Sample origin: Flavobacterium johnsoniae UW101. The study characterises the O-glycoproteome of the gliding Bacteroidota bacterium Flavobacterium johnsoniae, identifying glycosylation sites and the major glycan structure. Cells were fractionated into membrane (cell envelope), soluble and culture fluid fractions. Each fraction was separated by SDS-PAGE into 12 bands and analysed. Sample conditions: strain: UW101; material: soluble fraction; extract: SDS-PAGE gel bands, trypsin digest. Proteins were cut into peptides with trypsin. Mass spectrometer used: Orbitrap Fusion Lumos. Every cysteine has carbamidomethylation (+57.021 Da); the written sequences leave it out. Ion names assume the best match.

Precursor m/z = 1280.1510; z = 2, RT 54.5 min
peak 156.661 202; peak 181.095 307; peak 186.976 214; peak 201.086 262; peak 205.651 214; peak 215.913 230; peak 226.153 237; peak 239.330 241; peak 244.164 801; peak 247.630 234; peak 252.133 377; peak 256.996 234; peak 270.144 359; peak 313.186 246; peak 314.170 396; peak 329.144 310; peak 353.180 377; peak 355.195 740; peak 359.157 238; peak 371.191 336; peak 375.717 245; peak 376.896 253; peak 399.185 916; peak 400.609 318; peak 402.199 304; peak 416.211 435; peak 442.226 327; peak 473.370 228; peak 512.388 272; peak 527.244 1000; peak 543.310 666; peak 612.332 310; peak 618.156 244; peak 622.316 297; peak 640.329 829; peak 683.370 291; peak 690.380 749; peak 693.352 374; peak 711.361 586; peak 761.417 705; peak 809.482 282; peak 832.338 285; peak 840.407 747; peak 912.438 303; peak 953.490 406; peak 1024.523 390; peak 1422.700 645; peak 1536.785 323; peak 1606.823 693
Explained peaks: 244.16: y2 +PK, 543.31: y5 +GIE, 690.38: y6 +F, 761.42: y7 +A, 1422.70: y14, 1606.82: y16 +AI, 270.14: b3 +PTA, 399.19: b4 +E, 527.24: b5 +Q, 640.33: b6 +L, 711.36: b7 +A, 840.41: b8 +E, 953.49: b9 +I, 1024.52: b10 +A, 226.15: y2-18, 355.20: y3-18, 181.10: b2-18, 252.13: b3-18, 622.32: b6-18, 693.35: b7-18, 371.19: a4, 612.33: a6, 683.37: a7, 201.09: AE internal, 313.19: QLA internal, 314.17: LAE internal, 329.14: AEQ internal, 442.23: AEQL internal
Plausible peptides:
* PTAEQLAEIAISSAESSLAFGIEPK, secure, 99%
PTMs: none | Elemental formula: C113H183N27O40 | Monoisotopic mass: 2558.3116 Da | Backbone bonds with an ion: 13 of 24 | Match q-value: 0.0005 | From protein: Phosphate acetyltransferase (Fjoh_3529, A5FE25) | Protein's organism: Flavobacterium johnsoniae | Measured neutral mass: 2558.287 Da